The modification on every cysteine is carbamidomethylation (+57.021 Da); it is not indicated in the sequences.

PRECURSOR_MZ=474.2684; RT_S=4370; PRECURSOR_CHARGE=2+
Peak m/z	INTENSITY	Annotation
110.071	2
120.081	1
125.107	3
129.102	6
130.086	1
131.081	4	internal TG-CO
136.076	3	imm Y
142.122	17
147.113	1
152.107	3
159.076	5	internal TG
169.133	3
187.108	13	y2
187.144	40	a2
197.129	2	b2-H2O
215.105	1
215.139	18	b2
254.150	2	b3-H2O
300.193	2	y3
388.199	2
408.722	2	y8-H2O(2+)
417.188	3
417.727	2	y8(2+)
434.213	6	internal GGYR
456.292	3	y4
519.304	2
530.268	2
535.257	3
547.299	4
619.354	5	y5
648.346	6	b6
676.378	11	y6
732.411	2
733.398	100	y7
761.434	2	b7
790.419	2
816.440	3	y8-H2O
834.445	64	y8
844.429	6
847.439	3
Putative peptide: ITGGYRLPA
Confidence in the match: 0.99
Theoretical neutral mass: 946.5236 Da
Precursor error: -1.4 ppm
Share of listed intensity explained: 82%
Backbone bonds with an ion: 7 of 8
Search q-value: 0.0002
Protein match: ADP-ribose glycohydrolase MACROD1 (MACROD1, Q9BQ69)
Location: 212-220
Measured neutral mass: 946.522 Da

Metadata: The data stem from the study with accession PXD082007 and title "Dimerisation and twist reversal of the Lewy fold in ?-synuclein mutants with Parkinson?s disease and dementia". The sample material stems from Homo sapiens. Recorded for this sample: material: brain; extract: sarkosyl-insoluble fraction; method: label-free LC-MS/MS, Q Exactive Plus. Protein digestion was performed with trypsin. Peptides were fragmented with HCD.